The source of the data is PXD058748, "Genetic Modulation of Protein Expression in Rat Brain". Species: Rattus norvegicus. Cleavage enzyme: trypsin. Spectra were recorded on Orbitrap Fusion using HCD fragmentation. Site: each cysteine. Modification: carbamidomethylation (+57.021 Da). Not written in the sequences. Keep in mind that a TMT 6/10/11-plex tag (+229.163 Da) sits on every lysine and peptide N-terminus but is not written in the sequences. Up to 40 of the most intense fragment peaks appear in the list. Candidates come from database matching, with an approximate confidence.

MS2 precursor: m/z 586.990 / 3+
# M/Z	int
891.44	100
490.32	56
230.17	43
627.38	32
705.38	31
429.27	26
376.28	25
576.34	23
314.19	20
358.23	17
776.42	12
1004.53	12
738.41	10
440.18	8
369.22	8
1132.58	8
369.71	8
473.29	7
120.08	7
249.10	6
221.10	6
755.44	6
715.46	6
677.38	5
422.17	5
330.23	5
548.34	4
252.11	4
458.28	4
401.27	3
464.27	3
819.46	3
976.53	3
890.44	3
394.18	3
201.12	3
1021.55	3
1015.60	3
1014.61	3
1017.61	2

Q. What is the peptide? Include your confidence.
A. QAFEADIQHNK
Assignment confidence: confident, 99%

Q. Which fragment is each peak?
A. {"y1 +K": 376.28, "y2 +N": 490.32, "y3 +H": 627.38, "y3^2+": 314.19, "y4 +Q": 755.44, "b1 +Q": 358.23, "b2 +A": 429.27, "b3 +F": 576.34, "b4 +E": 705.38, "b5 +A": 776.42, "b6 +D": 891.44, "b7 +I": 1004.53, "b8 +Q": 1132.58, "y2-17": 473.29, "y4-17": 738.41, "y4-17^2+": 369.71, "a1": 330.23, "a2": 401.27, "a3": 548.34, "a4": 677.38, "a7": 976.53, "int HN": 252.11, "immonium F": 120.08, "cleaved tag": 230.17}

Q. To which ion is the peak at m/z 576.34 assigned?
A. The signal at m/z 576.34 corresponds to b3, namely the first 3 residues (QAF), charge 1+.

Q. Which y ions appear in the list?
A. y1, y2, y3 and y4.